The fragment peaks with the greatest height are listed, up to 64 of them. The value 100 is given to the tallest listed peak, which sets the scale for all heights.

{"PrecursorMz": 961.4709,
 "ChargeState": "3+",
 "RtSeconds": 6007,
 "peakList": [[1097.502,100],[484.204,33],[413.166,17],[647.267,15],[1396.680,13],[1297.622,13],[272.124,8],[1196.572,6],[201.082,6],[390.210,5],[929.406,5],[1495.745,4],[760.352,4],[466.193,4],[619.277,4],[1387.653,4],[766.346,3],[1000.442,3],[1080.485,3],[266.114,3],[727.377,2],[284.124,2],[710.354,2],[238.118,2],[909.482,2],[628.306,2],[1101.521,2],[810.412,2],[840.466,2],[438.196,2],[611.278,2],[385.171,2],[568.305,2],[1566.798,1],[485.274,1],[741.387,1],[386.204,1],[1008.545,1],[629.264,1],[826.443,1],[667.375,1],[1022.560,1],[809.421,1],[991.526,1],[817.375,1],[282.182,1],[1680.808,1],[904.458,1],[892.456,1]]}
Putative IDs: {"[-18.0106]-ETAEAYLGGQVTNAVVTVPAYFNDSQR": "more likely than not"}
Marked peaks: 390.210: y(3)+ | 619.277: y(5)+ | 766.346: y(6)+ | 929.406: y(7)+ | 1000.442: y(8)+ | 1097.502: y(9)+ | 1196.572: y(10)+ | 1297.622: y(11)+ | 1396.680: y(12)+ | 1495.745: y(13)+ | 1566.798: y(14)+ | 1680.808: y(15)+ | 284.124: b(3)+ | 413.166: b(4)+ | 484.204: b(5)+ | 647.267: b(6)+ | 760.352: b(7)+ | 817.375: b(8)+ | 1101.521: b(11)+ | 1387.653: b(14)+ | 1080.485: y(9)-NH3+ | 266.114: b(3)-H2O+ | 466.193: b(5)-H2O+ | 629.264: b(6)-H2O+ | 385.171: a(4)+ | 272.124: int(AEA) | 386.204: int(GQVT)

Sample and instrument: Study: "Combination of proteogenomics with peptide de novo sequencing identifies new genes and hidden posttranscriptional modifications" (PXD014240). This one is from Sordaria macrospora. Peptides were produced with trypsin as the protease.